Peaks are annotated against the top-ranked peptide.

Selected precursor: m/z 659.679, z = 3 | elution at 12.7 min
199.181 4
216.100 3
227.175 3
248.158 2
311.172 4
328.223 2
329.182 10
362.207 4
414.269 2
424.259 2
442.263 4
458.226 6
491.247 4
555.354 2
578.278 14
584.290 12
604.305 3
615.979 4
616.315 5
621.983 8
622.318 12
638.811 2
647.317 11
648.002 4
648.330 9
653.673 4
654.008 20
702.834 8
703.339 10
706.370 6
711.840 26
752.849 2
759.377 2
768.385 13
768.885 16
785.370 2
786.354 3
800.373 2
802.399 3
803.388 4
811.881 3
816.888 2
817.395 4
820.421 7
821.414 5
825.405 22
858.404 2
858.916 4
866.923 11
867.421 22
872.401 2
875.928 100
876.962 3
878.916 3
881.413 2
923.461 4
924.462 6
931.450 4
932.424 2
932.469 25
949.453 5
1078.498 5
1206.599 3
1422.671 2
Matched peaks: no ion series assigned
Ranked matches: no peptide assigned

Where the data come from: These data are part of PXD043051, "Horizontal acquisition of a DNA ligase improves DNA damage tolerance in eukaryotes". The sample derives from Adineta vaga. Experimental condition: material: whole animal soluble protein extract. Enzyme used for proteolysis: trypsin. Analysis was carried out on timsTOF Pro.